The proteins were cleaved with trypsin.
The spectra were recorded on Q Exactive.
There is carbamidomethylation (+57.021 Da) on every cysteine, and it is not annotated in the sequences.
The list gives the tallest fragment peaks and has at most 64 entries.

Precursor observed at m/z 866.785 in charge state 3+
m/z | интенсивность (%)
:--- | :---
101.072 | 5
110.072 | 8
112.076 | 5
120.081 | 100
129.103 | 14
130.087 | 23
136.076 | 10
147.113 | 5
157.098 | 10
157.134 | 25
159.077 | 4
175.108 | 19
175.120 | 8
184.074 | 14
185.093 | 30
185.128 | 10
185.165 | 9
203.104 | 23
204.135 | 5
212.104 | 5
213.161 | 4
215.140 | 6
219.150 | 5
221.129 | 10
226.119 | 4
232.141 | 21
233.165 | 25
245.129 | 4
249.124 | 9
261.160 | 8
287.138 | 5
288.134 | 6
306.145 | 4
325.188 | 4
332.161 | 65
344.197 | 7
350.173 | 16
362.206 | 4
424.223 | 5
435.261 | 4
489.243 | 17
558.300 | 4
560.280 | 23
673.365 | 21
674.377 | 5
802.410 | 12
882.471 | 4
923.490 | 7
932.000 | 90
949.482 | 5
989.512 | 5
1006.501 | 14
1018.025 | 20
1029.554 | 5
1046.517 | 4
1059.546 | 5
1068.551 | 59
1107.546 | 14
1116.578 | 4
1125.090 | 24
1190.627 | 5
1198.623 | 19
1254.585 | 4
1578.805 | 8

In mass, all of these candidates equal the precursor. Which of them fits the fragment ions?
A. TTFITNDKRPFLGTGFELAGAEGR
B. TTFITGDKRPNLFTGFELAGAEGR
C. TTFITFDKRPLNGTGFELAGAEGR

TTFITGDKRPNLFTGFELAGAEGR, candidate B.

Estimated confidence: confident
Peak labels:
  120.081 immonium F
  932.000 y17^2
  332.161 b3-18
  1068.551 y20^2
  185.093 b2-18
  157.134 int(LA-28)
  233.165 int(FI-28)
  1125.090 y21^2
  560.280 y6
  203.104 b2
  673.365 y7
  232.141 y2
  1018.025 y19^2
  1198.623 y22^2
  175.108 a2
  489.243 y5
  350.173 b3
  1006.501 y10
  1107.546 y11
  802.410 y8
  185.128 int(LA)
  221.129 int(TF-28)
  249.124 int(TF)
  175.120 y1
  1578.805 y15
  261.160 int(FI)
  344.197 int(TFI-18)
  923.490 y17-17^2
  215.140 int(IT)
  288.134 int(FTG-18)
  949.482 y9
  989.512 y18^2
  1059.546 y20-18^2
  212.104 int(PN)
  325.188 int(PNL)
  159.077 int(TG)
  1116.578 y21-17^2
  362.206 int(TFI)
  245.129 y5^2
  306.145 int(FTG)